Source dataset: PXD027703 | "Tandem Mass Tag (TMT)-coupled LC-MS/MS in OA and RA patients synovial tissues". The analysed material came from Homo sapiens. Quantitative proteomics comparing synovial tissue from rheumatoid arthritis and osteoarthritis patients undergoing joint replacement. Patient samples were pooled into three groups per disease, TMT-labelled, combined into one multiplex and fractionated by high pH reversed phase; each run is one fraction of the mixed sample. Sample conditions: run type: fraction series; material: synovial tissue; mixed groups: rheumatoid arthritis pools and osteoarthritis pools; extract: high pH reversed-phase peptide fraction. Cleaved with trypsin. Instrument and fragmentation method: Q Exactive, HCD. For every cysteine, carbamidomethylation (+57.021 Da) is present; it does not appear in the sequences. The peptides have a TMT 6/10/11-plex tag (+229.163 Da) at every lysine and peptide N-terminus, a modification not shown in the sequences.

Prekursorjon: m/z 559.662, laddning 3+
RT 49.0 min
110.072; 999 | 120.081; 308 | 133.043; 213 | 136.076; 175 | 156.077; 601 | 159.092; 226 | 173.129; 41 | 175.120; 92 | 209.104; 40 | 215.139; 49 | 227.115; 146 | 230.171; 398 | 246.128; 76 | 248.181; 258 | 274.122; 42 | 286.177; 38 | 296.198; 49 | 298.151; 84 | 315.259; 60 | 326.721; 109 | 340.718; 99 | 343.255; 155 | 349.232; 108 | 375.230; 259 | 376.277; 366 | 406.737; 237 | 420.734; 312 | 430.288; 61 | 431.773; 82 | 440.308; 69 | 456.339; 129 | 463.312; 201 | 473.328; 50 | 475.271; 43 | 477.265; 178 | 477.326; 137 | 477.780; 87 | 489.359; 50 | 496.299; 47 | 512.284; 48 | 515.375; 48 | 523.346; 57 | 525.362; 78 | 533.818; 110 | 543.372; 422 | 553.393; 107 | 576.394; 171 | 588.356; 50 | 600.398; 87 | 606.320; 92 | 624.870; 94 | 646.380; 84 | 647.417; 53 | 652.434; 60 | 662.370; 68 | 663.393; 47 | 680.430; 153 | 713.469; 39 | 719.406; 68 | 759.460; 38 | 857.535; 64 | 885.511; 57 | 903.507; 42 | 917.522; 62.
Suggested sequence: LLSHCLLVTLAAH (confidence 0.99)
Modified residues: only the fixed ones; Chemical formula: C73[13C]4H130N19[15N]O19S; Intensity explained: 48%; Specificity: one end was not made by the enzyme; Stretches of unproven order: T9-L10
Fragment annotation: 110.072 [imm(H)]; 133.043 [imm(C(cam))]; 156.077 [y1]; 209.104 [y2-18]; 227.115 [y2]; 230.171 [tag ion]; 286.177 [TLA internal]; 298.151 [y3]; 315.259 [a1]; 340.718 [b4^2+]; 343.255 [b1]; 420.734 [b5^2+]; 456.339 [b2]; 512.284 [y5]; 515.375 [a3]; 525.362 [b3-18]; 533.818 [b7^2+]; 543.372 [b3]; 624.870 [b9-18^2+]; 652.434 [a4]; 680.430 [b4]